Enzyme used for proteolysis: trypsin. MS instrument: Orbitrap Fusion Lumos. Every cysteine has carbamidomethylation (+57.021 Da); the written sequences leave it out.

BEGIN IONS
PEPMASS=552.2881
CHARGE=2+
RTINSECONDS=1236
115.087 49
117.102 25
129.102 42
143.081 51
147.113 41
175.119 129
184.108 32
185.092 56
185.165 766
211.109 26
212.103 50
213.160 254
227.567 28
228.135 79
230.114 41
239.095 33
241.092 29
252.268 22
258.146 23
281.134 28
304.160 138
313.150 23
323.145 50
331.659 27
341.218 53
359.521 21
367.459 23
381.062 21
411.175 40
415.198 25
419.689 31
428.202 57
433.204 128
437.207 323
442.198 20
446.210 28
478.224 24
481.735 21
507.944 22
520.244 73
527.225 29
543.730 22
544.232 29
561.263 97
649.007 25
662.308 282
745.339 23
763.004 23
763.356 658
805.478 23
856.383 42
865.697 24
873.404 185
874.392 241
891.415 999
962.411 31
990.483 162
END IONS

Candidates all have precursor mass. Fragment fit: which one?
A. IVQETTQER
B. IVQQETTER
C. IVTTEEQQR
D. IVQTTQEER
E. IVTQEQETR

D fits best. b and y ions matched in the spectrum: 8 for A, 8 for B, 5 for C, 13 for D and 7 for E.

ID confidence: 99%
Peaks accounted for: y_1 +R 175.119, y_2 +E 304.160, y_3 +E 433.204, y_4 +Q 561.263, y_4++ 281.134, y_5 +T 662.308, y_5++ 331.659, y_6 +T 763.356, y_7 +Q 891.415, y_7++ 446.210, y_8 +V 990.483, b_2 +IV 213.160, b_3 +Q 341.218, y_3-H2O 415.198, y_4-NH3 544.232, y_5-NH3++ 323.145, y_6-H2O 745.339, y_7-H2O 873.404, y_7-NH3 874.392, y_7-H2O++ 437.207, a_2 185.165, internal-QT-H2O 212.103, internal-VQ 228.135, internal-QT 230.114